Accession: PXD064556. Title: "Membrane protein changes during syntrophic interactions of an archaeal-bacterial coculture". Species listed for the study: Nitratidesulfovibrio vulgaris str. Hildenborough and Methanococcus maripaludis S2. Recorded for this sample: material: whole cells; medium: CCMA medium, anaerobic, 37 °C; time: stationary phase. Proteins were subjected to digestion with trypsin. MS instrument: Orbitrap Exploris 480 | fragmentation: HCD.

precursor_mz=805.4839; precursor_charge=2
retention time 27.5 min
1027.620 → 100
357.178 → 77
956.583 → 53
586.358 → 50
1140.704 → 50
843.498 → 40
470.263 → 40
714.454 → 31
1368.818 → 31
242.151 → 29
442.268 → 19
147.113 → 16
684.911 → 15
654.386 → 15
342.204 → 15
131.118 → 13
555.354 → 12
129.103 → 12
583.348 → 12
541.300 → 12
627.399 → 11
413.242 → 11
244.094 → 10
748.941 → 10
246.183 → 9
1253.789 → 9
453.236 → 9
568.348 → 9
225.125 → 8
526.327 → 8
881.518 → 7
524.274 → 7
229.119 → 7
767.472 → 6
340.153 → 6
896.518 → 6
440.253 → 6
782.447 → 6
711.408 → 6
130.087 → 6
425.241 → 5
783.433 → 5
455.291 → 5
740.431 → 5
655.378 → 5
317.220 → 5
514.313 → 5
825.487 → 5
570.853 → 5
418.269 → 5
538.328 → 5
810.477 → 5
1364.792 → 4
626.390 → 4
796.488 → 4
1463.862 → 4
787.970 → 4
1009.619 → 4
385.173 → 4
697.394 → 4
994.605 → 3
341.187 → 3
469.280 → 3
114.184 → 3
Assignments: y1-H2O = 129.103, y1-NH3 = 130.087, y1 = 147.113, b2-NH3 = 225.125, DL internal = 229.119, b2 = 242.151, QD internal = 244.094, y2 = 246.183, y3 = 317.220, b3-NH3 = 340.153, PATA internal = 341.187, DLL internal = 342.204, b3 = 357.178, DLLA internal = 413.242, y4 = 418.269, PATAV internal = 440.253, a4 = 442.268, b4-NH3 = 453.236, b4 = 470.263, y10++ = 514.313, a5 = 555.354, y6-H2O = 568.348, y11++ = 570.853, b5 = 583.348, y6 = 586.358, a6 = 626.390, y12++ = 627.399, b6 = 654.386, y13++ = 684.911, y7 = 714.454, y14-NH3++ = 740.431, y14++ = 748.941, b7 = 767.472, y8-H2O = 825.487, y8 = 843.498, b8 = 896.518, y9 = 956.583, y10 = 1027.620, y11 = 1140.704, y12 = 1253.789, b13 = 1364.792, y13 = 1368.818, b14 = 1463.862
Putative peptide: LQDLLALEKPATAVK
Assignment confidence: 0.99
PTMs: none; Elemental formula: C73H128N18O22; Matched intensity: 87%; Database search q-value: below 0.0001; Observed mass: 1608.953 Da; Order taken from the database: P10-A11